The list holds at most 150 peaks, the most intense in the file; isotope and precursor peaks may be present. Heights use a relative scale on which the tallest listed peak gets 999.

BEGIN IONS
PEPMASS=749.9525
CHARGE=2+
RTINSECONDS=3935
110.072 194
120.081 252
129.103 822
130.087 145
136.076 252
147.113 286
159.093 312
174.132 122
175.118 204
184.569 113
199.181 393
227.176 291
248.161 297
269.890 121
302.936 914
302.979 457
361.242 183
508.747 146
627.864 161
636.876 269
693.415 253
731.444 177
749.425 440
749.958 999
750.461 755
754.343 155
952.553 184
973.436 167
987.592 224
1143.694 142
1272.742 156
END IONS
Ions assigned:
y1	147.11
y2	248.16
y3	361.24
y6	731.44
y8	987.59
y10	1143.69
y11	1272.74
y11^2	636.88
y12^2	693.42
b2	227.18
y1-18	129.10
y1-17	130.09
y11-18^2	627.86
a2	199.18
precursor^2	749.96
imm(W)	159.09
precursor^2 iso1	750.46
Proposed sequence: LLEGVKQALWLTK - 99%
PTMs: none
Monoisotopic mass: 1497.8919 Da
Error: -1.0 ppm
Backbone bonds with an ion: 8 of 12
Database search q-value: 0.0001
Source protein: Large ribosomal subunit protein mL37 (MRPL37, Q9BZE1)
Neutral mass: 1497.890 Da
Order not fixed by the main ion series: G4-V5, K6-Q7, A8-W10

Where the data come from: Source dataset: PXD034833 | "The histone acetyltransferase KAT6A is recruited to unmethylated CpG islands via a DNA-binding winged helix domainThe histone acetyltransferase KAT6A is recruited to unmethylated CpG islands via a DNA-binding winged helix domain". The specimen is from Homo sapiens. Sample conditions: strain: HEK293; material: cells; extract: FLAG immunoprecipitation. enzyme=trypsin. Spectra from Q Exactive HF, fragmentation method HCD.